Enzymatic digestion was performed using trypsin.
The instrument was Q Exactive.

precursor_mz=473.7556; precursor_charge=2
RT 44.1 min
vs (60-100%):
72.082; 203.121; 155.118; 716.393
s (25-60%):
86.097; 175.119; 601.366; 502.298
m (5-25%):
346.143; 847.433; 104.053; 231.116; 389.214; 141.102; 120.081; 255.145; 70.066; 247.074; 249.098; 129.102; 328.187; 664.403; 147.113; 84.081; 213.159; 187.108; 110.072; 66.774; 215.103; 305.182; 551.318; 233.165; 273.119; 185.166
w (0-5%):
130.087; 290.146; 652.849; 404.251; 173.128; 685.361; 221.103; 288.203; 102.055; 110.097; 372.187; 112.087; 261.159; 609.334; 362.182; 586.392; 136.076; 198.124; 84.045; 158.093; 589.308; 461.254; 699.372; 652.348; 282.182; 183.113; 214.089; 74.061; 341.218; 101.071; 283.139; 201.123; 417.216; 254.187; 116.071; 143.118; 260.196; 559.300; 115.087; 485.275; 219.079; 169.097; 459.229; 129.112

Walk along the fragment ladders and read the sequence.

The precursor, m/z 473.7556 with charge state 2+, has neutral mass 945.497 Da.

y series, C-terminal residue first, counted from water plus a proton (19.018):
y1 175.119: +156.101 = R
y2 290.146: +115.027 = D
y3 389.214: +99.068 = V
y4 502.298: +113.084 = L/I
y5 601.366: +99.068 = V
y6 716.393: +115.027 = D
y7 847.433: +131.040 = M
The gap from the last y ion to the whole peptide (MH+) is 99.07, which corresponds to V

Reading the b ions from the N-terminus, with a proton (1.007) as the start:
b2 231.116: +230.109 = a gap that could be E + T, or M + V
b3 346.143: +115.027 = D

This spectrum was matched to VMDVLVDR, which has a computed mass of 945.495 Da. Telling L from I takes more than these masses.

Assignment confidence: 0.99
Peak annotations:
ion	m/z
immonium V	72.082
immonium L/I	86.097
immonium M	104.053
immonium R-17	112.087
immonium R	129.112
y1-17	158.093
y1	175.119
internal VL-28	185.166
internal DV-28	187.108
a2	203.121
internal VL	213.159
internal DV	215.103
internal MD-28	219.079
b2	231.116
internal MD	247.074
y2-17	273.119
y2	290.146
internal DVL	328.187
b3	346.143
y3-17	372.187
y3	389.214
internal MDVL	459.229
y4-17	485.275
y4	502.298
y5	601.366
y6-17	699.372
y6	716.393
y7	847.433